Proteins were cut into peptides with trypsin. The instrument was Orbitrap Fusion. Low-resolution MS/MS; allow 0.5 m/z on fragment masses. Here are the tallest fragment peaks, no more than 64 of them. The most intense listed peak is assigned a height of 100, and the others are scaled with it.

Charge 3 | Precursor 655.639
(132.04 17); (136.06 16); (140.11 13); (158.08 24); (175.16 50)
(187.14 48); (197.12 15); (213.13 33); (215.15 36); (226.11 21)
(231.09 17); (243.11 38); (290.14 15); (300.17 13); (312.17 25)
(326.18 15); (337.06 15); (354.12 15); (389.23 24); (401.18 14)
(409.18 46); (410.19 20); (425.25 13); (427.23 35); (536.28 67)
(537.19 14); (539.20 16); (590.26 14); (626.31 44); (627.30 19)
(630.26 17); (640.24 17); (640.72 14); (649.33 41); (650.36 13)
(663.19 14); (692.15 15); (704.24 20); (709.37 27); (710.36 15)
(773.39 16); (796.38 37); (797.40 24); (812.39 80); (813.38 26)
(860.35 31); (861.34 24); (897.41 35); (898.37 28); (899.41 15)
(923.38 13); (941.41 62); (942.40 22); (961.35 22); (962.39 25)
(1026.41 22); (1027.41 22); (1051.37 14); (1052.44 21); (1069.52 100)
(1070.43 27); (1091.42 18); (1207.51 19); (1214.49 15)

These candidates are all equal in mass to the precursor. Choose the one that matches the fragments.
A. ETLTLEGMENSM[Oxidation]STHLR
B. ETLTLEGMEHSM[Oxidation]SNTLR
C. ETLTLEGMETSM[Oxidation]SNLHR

Pick C, ETLTLEGMETSM[Oxidation]SNLHR. Matched b and y ions: 7 for A, 7 for B and 12 for C.

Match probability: 0.99
Labelled peaks: 158.08 -> y1-NH3, 175.16 -> y1, 213.13 -> y3++ or b2-H2O, 231.09 -> b2, 312.17 -> y2, 326.18 -> b3-H2O, 425.25 -> y3, 427.23 -> y11+++ or b4-H2O, 539.20 -> y4, 626.31 -> y5, 627.30 -> y5 isotope, 640.24 -> y11++, 704.24 -> y12++, 773.39 -> y6, 860.35 -> y7, 961.35 -> y8